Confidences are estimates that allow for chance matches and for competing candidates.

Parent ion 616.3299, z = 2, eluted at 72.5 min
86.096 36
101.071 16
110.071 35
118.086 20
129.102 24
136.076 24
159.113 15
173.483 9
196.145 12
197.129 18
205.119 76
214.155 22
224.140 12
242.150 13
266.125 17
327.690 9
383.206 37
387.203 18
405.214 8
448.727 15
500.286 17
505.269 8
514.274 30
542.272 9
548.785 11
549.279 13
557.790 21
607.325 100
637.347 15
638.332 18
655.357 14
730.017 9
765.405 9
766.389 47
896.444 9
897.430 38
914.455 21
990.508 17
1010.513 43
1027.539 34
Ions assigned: 86.096: imm. L/I; 101.071: a1; 110.071: imm. H; 118.086: y1; 136.076: imm. Y; 205.119: y2; 214.155: a2; 224.140: b2-H2O; 242.150: b2; 266.125: HQ internal; 383.206: b6-H2O++; 387.203: b3-H2O; 405.214: b3; 448.727: b7-H2O++; 500.286: b4-H2O; 505.269: b8-H2O++; 514.274: b8++; 542.272: YIHQ internal; 548.785: b9-H2O++; 549.279: b9-NH3++; 557.790: b9++; 607.325: p-H2O++; 637.347: b5-H2O; 638.332: b5-NH3; 655.357: b5; 765.405: b6-H2O; 766.389: b6-NH3; 896.444: b7-H2O; 897.430: b7-NH3; 914.455: b7; 990.508: y8; 1010.513: b8-NH3; 1027.539: b8
Peptide call: QLYIHQMISV
Match confidence: confident
Modifications: none
Monoisotopic mass: 1230.6431 Da
Precursor mass error: +1.8 ppm
Bonds covered: 6 of 9
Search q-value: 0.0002
Protein match: Cleavage and polyadenylation specificity factor subunit 1 (CPSF1, Q10570)
Protein positions: 1209-1218

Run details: Sampled organism(s): Homo sapiens. Sample details: run type: fraction series; strain: SK-N-MC expressing HLA-A*02:01; material: cells; health: Ewing sarcoma; treatment: interferon gamma; dose: 100 IU/mL; time: 24 h; extract: HLA class I peptides (bb7.2 immunoprecipitation); fraction: 5. Take into account that no protease digestion was applied to these peptides. Spectra from Orbitrap Fusion, fragmentation method HCD.